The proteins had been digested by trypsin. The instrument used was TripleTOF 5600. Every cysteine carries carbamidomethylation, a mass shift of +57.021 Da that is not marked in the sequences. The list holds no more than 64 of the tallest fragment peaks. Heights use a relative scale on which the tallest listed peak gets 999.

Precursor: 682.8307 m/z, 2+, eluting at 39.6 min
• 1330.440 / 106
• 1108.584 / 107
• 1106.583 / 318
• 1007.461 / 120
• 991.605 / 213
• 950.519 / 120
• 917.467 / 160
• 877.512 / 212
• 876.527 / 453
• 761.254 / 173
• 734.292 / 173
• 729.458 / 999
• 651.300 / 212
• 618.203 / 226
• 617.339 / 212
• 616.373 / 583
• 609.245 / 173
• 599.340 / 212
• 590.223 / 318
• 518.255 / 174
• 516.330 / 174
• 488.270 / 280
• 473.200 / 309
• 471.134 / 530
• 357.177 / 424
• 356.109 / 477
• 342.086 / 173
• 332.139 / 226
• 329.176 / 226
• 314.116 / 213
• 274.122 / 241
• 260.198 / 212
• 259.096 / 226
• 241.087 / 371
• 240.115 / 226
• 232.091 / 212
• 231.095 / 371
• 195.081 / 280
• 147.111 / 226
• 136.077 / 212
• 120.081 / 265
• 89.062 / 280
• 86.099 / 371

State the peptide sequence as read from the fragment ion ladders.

Converting the precursor at m/z 682.8307 (2+) to neutral mass gives 1363.647 Da.

Starting from water plus a proton (19.018), the y series reads from the C-terminus:
y1 147.111: +128.093 = K
y2 260.198: +113.087 = L/I
y(n) 616.373: +356.175 = a gap, left open
y(n) 729.458: +113.085 = L/I
y(n) 876.527: +147.069 = F
y(n) 1106.583: +230.056 = a mass that would fit D + D
Taking the last y ion from MH+ leaves 258.07 = a mass that would fit E + E

Reading, N- to C-terminus: [258.07][230.056]FL[356.175]LK (unresolved stretches are given as masses). L stands for leucine or isoleucine, which have the same mass.

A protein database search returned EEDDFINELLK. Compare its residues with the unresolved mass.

EE accounts for the 258.07 gap (calc. 258.085).
DD accounts for the 230.056 gap (calc. 230.054).
NEL accounts for the 356.175 gap (calc. 356.170).
Its calculated mass is 1363.651 Da, and the precursor gives 1363.647.

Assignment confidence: 0.99
Peak labels:
mz,ion
729.458,y6+
616.373,y5+
471.134,b4-H2O+
356.109,b3-H2O+
876.527,y7+
86.099,L/I immonium
241.087,b2-H2O+
1106.583,y9+
120.081,F immonium
147.111,y1+
259.096,b2+
618.203,b5-H2O+
260.198,y2+
599.340,y5-NH3+